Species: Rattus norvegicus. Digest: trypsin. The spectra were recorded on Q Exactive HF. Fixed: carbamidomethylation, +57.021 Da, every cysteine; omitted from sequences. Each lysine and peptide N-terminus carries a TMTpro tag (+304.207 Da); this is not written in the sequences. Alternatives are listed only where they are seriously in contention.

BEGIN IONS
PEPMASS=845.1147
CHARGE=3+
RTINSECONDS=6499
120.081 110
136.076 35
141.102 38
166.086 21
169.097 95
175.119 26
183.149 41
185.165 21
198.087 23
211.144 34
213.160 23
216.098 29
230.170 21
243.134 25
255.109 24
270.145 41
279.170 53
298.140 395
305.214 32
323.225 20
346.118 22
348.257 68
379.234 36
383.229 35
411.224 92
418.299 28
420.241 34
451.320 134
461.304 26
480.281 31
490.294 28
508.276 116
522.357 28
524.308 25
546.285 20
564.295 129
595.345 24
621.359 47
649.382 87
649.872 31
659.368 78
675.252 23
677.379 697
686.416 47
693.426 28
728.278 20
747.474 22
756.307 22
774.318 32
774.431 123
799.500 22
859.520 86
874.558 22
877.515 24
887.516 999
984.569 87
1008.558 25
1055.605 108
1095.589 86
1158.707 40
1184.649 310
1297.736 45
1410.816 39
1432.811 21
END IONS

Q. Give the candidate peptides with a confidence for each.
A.
  DGSIPLPAEILAGGCAGGSQVIF	almost certain

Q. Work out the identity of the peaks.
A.
Imm-F	120.081
internal-PA-CO	141.102
y1	166.086
internal-PA	169.097
internal-IP-CO	183.149
internal-VI-CO	185.165
internal-SQ-H2O	198.087
internal-IP	211.144
internal-VI	213.160
internal-SQ	216.098
internal-EI	243.134
y2	279.170
internal-PAE	298.140
intact tag	305.214
internal-AGGC	346.118
internal-PLPA	379.234
internal-LPAE	411.224
b1	420.241
internal-PLPAE	508.276
internal-PAEIL	524.308
b3-H2O	546.285
b3	564.295
internal-PAEILA	595.345
internal-PLPAEI	621.359
a4	649.382
b4-H2O	659.368
b4	677.379
b5	774.431
a6	859.520
b6	887.516
b7	984.569
b8	1055.605
b9	1184.649
b10	1297.736
b11	1410.816

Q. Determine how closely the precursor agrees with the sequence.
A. The calculated m/z comes out at 845.1146, for an error of +0.2 ppm.

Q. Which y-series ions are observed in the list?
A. y1 and y2.